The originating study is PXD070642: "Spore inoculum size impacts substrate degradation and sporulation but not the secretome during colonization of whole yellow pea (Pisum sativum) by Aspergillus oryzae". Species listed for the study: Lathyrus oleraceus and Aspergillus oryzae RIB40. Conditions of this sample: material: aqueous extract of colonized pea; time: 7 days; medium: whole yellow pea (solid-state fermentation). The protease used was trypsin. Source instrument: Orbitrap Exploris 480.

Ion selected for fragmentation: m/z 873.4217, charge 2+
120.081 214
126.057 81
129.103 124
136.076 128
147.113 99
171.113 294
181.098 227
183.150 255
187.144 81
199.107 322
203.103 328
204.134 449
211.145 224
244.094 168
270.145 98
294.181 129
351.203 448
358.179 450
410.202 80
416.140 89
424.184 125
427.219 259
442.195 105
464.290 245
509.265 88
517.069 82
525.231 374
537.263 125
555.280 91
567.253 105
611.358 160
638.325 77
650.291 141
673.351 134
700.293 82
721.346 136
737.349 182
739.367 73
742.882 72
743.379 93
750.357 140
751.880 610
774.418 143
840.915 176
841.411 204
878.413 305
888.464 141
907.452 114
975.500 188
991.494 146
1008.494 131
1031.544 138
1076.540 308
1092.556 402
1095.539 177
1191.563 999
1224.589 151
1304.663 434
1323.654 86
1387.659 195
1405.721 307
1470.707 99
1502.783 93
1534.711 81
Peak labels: 120.08 = imm(F) | 129.10 = y1-18 | 136.08 = imm(Y) | 147.11 = y1 | 171.11 = int. PT-28 | 181.10 = int. PT-18 | 199.11 = int. PT | 204.13 = y2 | 244.09 = b3 | 270.15 = int. APT | 351.20 = y3 | 424.18 = b5-18 | 427.22 = int. PTID | 442.20 = b5 | 464.29 = y4 | 537.26 = b6-18 | 555.28 = b6 | 611.36 = y5 | 742.88 = y13-18^2 | 743.38 = y13-17^2 | 751.88 = y13^2 | 774.42 = y6 | 888.46 = y7 | 975.50 = y8 | 1076.54 = y9 | 1191.56 = y10 | 1304.66 = y11 | 1405.72 = y12
Call: GDAPTIDTSNYFLFGK, secure
Modifications: none
Precursor error: -1.1 ppm
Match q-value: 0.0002
Species: Aspergillus oryzae
Residues whose order the peaks leave open: G1-A3